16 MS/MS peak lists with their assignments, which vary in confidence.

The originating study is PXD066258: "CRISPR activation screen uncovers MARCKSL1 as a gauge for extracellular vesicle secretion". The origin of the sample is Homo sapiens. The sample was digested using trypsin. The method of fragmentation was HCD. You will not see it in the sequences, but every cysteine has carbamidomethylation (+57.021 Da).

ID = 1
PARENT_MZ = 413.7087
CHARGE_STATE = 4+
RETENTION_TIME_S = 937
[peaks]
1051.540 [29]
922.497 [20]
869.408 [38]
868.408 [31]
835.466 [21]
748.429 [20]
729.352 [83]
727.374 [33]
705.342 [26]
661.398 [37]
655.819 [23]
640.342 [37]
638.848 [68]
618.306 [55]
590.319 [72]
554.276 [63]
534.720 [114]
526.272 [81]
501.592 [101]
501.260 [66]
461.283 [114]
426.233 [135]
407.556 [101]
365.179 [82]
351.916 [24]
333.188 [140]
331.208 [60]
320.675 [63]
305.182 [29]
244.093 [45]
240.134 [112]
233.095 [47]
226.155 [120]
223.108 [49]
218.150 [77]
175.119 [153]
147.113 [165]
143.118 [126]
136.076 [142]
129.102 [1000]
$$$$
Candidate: MENPKESSSSLKTGR at M+1 (99%)
PTMs: none
Elemental formula: C66H115N21O26S
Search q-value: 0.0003
Observed mass: 1650.806 Da (M+1 peak)
Marked peaks: 175.119 is y(1); 233.095 is a(2); 331.208 is y(6)^2; 333.188 is y(3); 426.233 is y(12)^3; 461.283 is y(4); 526.272 is y(10)^2; 590.319 is y(11)^2; 638.848 is y(12)^2; 661.398 is y(6); 748.429 is y(7); 835.466 is y(8); 922.497 is y(9); 1051.540 is y(10)

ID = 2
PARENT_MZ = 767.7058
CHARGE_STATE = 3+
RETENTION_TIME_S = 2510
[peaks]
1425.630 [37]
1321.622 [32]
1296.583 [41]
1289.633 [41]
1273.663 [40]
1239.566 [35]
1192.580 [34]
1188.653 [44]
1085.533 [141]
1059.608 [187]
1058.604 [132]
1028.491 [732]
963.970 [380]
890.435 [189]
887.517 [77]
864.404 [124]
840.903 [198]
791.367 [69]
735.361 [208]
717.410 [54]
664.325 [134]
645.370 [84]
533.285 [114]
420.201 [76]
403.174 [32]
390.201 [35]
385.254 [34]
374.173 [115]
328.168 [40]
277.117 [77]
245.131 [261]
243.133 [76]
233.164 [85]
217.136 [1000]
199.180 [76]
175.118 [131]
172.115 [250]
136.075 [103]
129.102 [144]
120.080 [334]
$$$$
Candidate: MIEFVVREGPMFEAMIMNR at M+1 (99%)
PTMs: none
Elemental formula: C101H162N26O27S4
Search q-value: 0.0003
Observed mass: 2300.096 Da (M+1 peak)
Marked peaks: 120.080 is imm. F; 175.118 is y(1); 217.136 is a(2); 243.133 is IE internal; 245.131 is b(2); 277.117 is EF internal; 374.173 is b(3); 390.201 is IEF internal; 403.174 is y(3)-NH3; 420.201 is y(3); 533.285 is y(4); 664.325 is y(5); 735.361 is y(6); 791.367 is y(13)^2; 840.903 is y(14)^2; 864.404 is y(7); 890.435 is y(15)^2; 963.970 is y(16)^2; 1028.491 is y(17)^2; 1239.566 is y(10); 1289.633 is b(11); 1296.583 is y(11); 1425.630 is y(12)

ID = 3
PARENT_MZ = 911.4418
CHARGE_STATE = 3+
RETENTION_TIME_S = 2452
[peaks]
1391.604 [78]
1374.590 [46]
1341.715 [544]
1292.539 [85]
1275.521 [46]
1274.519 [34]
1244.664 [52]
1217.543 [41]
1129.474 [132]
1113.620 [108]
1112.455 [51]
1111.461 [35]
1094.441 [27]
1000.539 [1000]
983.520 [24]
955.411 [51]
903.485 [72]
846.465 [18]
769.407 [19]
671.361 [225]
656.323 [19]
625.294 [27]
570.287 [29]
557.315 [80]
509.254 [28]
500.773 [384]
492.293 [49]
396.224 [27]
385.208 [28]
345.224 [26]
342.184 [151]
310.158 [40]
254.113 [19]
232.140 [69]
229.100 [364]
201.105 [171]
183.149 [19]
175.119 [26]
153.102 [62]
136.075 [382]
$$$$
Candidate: SSPLGQNDNSEYVPMLPGK[+226.0776]FLGR (90%)
PTMs: biotinylation on K19
Elemental formula: C120H186N32O37S2
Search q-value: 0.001
Observed mass: 2731.304 Da
Marked peaks: 136.075 is imm. Y; 175.119 is y(1); 201.105 is PM-CO internal; 229.100 is PM internal; 232.140 is y(2); 254.113 is b(3)-H2O; 342.184 is PML internal; 345.224 is y(3); 385.208 is b(4); 396.224 is PLGQ internal; 492.293 is y(4); 500.773 is y(7)^2; 509.254 is PGK[+226.0776] internal; 557.315 is y(8)^2; 570.287 is b(6); 625.294 is PLGQND internal; 656.323 is PGK[+226.0776]F internal; 671.361 is y(10)^2; 769.407 is PGK[+226.0776]FL internal; 846.465 is y(5); 903.485 is y(6); 983.520 is y(7)-NH3; 1000.539 is y(7); 1111.461 is b(11)-H2O; 1112.455 is b(11)-NH3; 1113.620 is y(8); 1129.474 is b(11); 1244.664 is y(9); 1274.519 is b(12)-H2O; 1275.521 is b(12)-NH3; 1292.539 is b(12); 1341.715 is y(10); 1374.590 is b(13)-NH3; 1391.604 is b(13)

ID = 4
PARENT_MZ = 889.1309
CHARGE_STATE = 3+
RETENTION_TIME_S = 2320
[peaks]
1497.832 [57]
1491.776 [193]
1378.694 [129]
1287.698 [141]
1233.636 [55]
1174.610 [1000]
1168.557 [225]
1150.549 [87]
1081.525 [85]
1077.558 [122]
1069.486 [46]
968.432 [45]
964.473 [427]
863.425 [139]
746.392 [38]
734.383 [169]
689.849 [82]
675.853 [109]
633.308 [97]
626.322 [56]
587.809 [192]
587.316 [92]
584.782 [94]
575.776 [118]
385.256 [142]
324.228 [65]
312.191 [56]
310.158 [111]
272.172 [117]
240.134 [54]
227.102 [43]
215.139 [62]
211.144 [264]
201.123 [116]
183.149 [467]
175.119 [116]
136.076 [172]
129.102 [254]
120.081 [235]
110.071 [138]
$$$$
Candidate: VTGNFK[+226.0776]HASPILPITEFSDIPR (85%); or none of these (15%)
PTMs: biotinylation on K6
Elemental formula: C122H189N31O34S
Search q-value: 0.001
Observed mass: 2664.371 Da
Marked peaks: 110.071 is imm. H; 120.081 is imm. F; 175.119 is y(1); 183.149 is PI-CO internal; 201.123 is b(2); 211.144 is PI internal; 215.139 is IT internal; 240.134 is b(3)-H2O; 272.172 is y(2); 312.191 is PIT internal; 324.228 is PIL internal; 385.256 is y(3); 575.776 is b(9)-H2O^2; 584.782 is b(9)^2; 587.316 is y(5); 587.809 is y(10)^2; 633.308 is b(10)^2; 689.849 is b(11)^2; 734.383 is y(6); 746.392 is b(12)^2; 863.425 is y(7); 964.473 is y(8); 1077.558 is y(9); 1081.525 is b(8); 1150.549 is b(9)-H2O; 1168.557 is b(9); 1174.610 is y(10); 1287.698 is y(11); 1378.694 is b(11); 1491.776 is b(12); 1497.832 is y(13)

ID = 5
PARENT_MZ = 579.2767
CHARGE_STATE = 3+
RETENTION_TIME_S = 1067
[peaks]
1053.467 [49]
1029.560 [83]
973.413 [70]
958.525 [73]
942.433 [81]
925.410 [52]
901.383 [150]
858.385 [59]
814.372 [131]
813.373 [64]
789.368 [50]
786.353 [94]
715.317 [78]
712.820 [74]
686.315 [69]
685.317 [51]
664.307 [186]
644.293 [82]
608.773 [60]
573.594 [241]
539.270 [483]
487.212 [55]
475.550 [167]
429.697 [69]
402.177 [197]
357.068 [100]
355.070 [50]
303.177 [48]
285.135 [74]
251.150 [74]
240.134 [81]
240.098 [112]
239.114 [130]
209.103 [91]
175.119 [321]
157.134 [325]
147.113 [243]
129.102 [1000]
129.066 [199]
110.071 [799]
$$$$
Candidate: TPIHAAATN[+0.9840]GHSECLR (90%)
PTMs: deamidation on N9
Elemental formula: C71H114N24O25S
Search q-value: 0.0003
Observed mass: 1734.808 Da
Marked peaks: 110.071 is imm. H; 175.119 is y(1); 429.697 is y(7)^2; 475.550 is y(13)^3; 487.212 is y(8)^2; 608.773 is y(11)^2; 644.293 is y(12)^2; 664.307 is y(5); 712.820 is y(13)^2; 858.385 is y(7); 973.413 is y(8)

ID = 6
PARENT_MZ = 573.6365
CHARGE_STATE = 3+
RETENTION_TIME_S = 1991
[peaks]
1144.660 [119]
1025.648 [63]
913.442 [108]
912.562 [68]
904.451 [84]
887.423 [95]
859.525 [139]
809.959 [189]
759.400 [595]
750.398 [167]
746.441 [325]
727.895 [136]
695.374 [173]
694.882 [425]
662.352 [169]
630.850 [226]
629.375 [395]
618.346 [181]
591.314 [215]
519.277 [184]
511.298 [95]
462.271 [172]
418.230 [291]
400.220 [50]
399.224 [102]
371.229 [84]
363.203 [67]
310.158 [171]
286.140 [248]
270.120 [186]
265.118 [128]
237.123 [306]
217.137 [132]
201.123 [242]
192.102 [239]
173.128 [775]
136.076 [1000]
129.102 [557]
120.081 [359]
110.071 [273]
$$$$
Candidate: YTYLEK[+226.0776]AIKIHN (35%); or none of these (65%)
Observed mass: 1717.888 Da
Marked peaks: 110.071 is imm. H; 136.076 is imm. Y; 237.123 is a(2); 265.118 is b(2); 270.120 is y(2); 511.298 is y(4); 727.895 is y(10)^2

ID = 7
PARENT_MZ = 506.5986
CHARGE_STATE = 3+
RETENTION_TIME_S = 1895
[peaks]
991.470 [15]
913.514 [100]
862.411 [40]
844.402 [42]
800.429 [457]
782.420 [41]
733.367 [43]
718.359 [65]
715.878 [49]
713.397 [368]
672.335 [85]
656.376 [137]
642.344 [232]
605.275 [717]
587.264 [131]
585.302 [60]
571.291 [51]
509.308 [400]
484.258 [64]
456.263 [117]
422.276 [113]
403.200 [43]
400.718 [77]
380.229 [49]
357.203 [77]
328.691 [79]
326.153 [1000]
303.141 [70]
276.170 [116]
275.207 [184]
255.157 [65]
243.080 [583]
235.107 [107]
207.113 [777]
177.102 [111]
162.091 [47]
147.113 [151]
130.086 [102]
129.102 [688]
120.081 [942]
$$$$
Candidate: unassigned
Observed mass: 1516.774 Da

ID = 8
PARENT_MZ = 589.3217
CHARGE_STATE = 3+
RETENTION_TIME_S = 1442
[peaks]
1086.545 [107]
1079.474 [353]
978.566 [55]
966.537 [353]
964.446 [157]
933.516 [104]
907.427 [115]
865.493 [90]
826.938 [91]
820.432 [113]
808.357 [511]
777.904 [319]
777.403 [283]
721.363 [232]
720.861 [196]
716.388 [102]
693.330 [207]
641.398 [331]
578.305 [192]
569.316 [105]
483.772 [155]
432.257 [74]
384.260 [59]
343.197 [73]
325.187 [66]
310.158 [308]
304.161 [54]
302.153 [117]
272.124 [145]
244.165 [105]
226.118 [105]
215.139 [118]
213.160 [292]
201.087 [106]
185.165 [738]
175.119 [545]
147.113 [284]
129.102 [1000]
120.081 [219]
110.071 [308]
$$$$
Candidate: LVIK[+226.0776]NQQFHKER (90%)
PTMs: biotinylation on K4
Elemental formula: C79H128N24O20S
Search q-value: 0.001
Observed mass: 1764.943 Da
Marked peaks: 110.071 is imm. H; 120.081 is imm. F; 175.119 is y(1); 185.165 is a(2); 213.160 is b(2); 304.161 is y(2); 432.257 is y(3); 569.316 is y(4); 716.388 is y(5); 720.861 is y(9)^2; 721.363 is y(9)^2 M+1; 777.403 is y(10)^2; 777.904 is y(10)^2 M+1; 826.938 is y(11)^2; 1086.545 is y(8)

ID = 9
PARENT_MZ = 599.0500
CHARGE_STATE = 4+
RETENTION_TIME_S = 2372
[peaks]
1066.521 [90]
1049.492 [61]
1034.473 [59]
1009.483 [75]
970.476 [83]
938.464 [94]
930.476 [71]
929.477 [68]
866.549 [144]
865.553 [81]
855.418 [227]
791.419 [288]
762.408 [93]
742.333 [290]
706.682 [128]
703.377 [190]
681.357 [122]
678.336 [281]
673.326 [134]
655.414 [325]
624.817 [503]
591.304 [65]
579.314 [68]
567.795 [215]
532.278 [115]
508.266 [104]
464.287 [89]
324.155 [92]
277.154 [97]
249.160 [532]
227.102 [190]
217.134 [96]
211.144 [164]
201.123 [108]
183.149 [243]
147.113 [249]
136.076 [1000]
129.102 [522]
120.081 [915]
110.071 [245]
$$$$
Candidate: YIVN[+0.9840]GSHEANKLQDMLDGFIK (75%); or YIVNGSHEAN[+0.9840]KLQDMLDGFIK (15%); or none of these (10%)
Observed mass: 2392.171 Da
Marked peaks (first sequence): 110.071 is imm. H; 120.081 is imm. F; 129.102 is y(1)-H2O; 136.076 is imm. Y; 147.113 is y(1); 249.160 is a(2); 277.154 is b(2); 464.287 is y(4); 579.314 is y(5); 673.326 is y(18)^3; 938.464 is y(8); 1009.483 is y(18)^2; 1049.492 is y(9)-NH3; 1066.521 is y(9)

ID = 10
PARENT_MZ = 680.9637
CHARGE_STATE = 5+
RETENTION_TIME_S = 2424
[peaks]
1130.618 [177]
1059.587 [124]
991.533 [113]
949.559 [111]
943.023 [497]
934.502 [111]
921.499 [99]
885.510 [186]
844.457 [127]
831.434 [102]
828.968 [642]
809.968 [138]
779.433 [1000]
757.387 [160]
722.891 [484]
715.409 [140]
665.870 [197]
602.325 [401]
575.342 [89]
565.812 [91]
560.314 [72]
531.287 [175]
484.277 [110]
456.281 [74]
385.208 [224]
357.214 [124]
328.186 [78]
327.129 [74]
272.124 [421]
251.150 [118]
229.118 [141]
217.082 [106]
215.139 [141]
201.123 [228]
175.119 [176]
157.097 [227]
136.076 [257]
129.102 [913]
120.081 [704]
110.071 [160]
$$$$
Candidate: LYHDSTNIDKVNLFILGKDGLAQELANEIR at M+1 (60%); or none of these (40%)
Observed mass: 3399.782 Da (M+1 peak)
Marked peaks: 110.071 is imm. H; 120.081 is imm. F; 136.076 is imm. Y; 175.119 is y(1); 357.214 is IDK internal; 456.281 is IDKV internal; 531.287 is y(4); 602.325 is y(5); 715.409 is y(6); 757.387 is b(13)^2; 844.457 is y(7)

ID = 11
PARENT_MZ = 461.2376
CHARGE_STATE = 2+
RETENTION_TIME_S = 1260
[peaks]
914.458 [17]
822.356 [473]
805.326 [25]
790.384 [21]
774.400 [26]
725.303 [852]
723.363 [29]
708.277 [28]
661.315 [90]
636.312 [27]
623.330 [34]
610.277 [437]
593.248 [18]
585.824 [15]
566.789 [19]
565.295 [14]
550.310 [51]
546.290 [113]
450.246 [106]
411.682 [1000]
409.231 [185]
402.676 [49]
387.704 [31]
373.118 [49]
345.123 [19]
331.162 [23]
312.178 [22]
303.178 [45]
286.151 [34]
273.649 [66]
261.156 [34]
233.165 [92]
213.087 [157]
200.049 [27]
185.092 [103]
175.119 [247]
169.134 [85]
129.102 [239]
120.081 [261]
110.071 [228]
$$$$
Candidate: FLDHPHR (99%)
PTMs: none
Elemental formula: C42H60N14O10
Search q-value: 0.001
Observed mass: 920.461 Da
Marked peaks: 110.071 is imm. H; 120.081 is imm. F; 175.119 is y(1); 233.165 is a(2); 261.156 is b(2); 273.649 is y(4)^2; 312.178 is y(2); 331.162 is y(5)^2; 387.704 is y(6)^2; 409.231 is y(3); 546.290 is y(4); 661.315 is y(5); 774.400 is y(6)

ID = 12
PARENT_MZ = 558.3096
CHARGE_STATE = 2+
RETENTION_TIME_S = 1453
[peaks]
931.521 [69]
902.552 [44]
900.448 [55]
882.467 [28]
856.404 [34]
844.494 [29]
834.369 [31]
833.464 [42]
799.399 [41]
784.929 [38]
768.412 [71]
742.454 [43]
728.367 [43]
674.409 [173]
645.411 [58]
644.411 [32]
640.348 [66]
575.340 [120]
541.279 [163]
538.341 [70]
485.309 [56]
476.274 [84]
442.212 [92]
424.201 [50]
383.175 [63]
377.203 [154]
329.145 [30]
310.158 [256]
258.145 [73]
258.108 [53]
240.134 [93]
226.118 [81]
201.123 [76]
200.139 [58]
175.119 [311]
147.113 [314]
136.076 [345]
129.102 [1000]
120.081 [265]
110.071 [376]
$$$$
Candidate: SK[+226.0776]VVVTEK (90%)
PTMs: biotinylation on K2
Elemental formula: C49H86N12O15S
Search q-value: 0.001
Observed mass: 1114.605 Da
Marked peaks: 129.102 is y(1)-H2O; 147.113 is y(1); 258.145 is y(2)-H2O; 377.203 is y(3); 424.201 is b(2)-H2O; 442.212 is b(2); 476.274 is y(4); 541.279 is b(3); 575.340 is y(5); 640.348 is b(4); 674.409 is y(6)

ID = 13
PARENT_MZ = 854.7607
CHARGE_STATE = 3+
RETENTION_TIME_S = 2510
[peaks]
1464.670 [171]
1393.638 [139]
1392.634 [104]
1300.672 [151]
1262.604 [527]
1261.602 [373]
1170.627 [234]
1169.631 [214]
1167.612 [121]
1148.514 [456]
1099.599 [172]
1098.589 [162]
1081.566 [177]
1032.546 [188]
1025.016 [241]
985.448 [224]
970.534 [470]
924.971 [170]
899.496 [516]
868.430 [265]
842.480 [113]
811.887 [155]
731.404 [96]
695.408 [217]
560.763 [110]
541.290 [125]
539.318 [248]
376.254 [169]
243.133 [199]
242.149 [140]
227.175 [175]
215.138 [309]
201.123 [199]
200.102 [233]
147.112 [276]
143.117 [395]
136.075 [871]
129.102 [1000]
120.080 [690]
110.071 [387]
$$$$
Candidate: GLLDAAHFCYLMAQAGFGVYTKK at M+1 (99%)
PTMs: only the fixed ones
Elemental formula: C118H177N29O31S2
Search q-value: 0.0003
Observed mass: 2561.260 Da (M+1 peak)
Marked peaks: 110.071 is imm. H; 120.080 is imm. F; 129.102 is y(1)-H2O; 136.075 is imm. Y; 143.117 is a(2); 147.112 is y(1); 200.102 is AQ internal; 227.175 is LL internal; 376.254 is y(3); 539.318 is y(4); 541.290 is b(6); 695.408 is y(6); 842.480 is y(7); 899.496 is y(8); 970.534 is y(9); 985.448 is b(9); 1081.566 is y(10)-NH3; 1098.589 is y(10); 1099.599 is y(10) M+1; 1148.514 is b(10); 1169.631 is y(11); 1170.627 is y(11) M+1; 1261.602 is b(11); 1262.604 is b(11) M+1; 1300.672 is y(12); 1392.634 is b(12); 1393.638 is b(12) M+1

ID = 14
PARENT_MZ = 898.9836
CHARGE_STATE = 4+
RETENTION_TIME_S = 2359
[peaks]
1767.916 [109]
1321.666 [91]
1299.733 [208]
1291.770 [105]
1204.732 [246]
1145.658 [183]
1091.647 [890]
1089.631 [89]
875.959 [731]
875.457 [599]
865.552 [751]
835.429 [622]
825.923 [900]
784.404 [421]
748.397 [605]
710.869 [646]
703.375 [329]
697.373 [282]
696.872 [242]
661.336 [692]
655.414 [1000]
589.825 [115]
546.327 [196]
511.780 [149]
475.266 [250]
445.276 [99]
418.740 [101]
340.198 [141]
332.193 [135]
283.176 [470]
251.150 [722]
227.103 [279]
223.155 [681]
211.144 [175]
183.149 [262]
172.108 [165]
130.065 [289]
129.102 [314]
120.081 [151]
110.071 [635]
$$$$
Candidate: HIQTLRDWGVDVFTVPGKGYSLPEPIQ[+0.9840]LLNAK (50%); or HIQTLRDWGVDVFTVPGKGYSLPEPIQLLNAK at M+1 (10%); or none of these (40%)
Observed mass: 3591.905 Da
Marked peaks (first sequence): 110.071 is imm. H; 120.081 is imm. F; 129.102 is y(1)-H2O; 183.149 is LP-CO internal; 211.144 is LP internal; 223.155 is a(2); 227.103 is PE internal; 251.150 is b(2); 283.176 is PGK internal; 332.193 is y(3); 340.198 is PGKG internal; 445.276 is y(4); 661.336 is b(11)^2; 710.869 is b(12)^2; 784.404 is b(13)^2; 825.923 is b(14)-H2O^2; 875.457 is b(15)-H2O^2; 875.959 is b(15)-H2O^2 M+1; 1321.666 is b(11); 1767.916 is b(15)

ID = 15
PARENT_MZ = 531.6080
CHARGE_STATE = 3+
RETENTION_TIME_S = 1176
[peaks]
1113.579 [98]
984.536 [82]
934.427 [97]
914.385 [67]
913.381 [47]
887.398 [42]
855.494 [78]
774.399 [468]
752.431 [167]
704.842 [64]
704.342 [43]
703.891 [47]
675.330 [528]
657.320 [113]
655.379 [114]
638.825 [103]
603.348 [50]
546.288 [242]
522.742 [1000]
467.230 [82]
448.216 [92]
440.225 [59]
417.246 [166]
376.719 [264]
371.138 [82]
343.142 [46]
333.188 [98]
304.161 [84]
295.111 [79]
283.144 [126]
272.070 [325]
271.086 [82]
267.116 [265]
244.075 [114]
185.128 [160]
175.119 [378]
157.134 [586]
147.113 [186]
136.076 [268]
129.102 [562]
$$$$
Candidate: AIMYEETTYSKKK at M+1 (95%)
PTMs: none
Elemental formula: C71H114N16O23S
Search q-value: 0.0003
Observed mass: 1591.802 Da (M+1 peak)
Marked peaks: 129.102 is y(1)-H2O; 136.076 is imm. Y; 147.113 is y(1); 157.134 is a(2); 185.128 is b(2); 638.825 is y(10)^2; 704.342 is y(11)^2; 704.842 is y(11)^2 M+1; 855.494 is y(7); 984.536 is y(8); 1113.579 is y(9)

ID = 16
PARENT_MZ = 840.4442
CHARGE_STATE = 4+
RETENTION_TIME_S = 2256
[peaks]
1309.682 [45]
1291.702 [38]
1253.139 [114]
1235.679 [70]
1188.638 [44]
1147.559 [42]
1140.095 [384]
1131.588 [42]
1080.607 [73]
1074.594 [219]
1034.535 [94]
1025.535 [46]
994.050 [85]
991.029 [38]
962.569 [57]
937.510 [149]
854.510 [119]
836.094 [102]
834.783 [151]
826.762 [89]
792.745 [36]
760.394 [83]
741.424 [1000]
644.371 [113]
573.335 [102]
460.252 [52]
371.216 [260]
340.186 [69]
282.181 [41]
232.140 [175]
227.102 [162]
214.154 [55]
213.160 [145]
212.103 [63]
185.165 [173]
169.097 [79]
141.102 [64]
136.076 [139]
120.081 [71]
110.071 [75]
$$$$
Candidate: VLLSLEHGLW[+15.9949]APNLHFHSPNPEIPALLDGR (35%); or none of these (65%)
Observed mass: 3357.748 Da
Marked peaks: 110.071 is imm. H; 120.081 is imm. F; 141.102 is AP-CO internal; 169.097 is AP internal; 185.165 is a(2); 212.103 is PN internal; 213.160 is b(2); 227.102 is PE internal; 232.140 is y(2); 282.181 is IPA internal; 340.186 is PEI internal; 371.216 is y(7)^2; 460.252 is y(4); 573.335 is y(5); 644.371 is y(6); 741.424 is y(7); 760.394 is b(20)^3; 792.745 is b(21)^3; 854.510 is y(8); 962.569 is b(9); 991.029 is b(17)^2; 1025.535 is b(18)-H2O^2; 1034.535 is b(18)^2; 1080.607 is y(10); 1131.588 is b(20)-NH3^2; 1140.095 is b(20)^2; 1235.679 is b(11); 1253.139 is b(22)^2; 1291.702 is y(12); 1309.682 is b(23)^2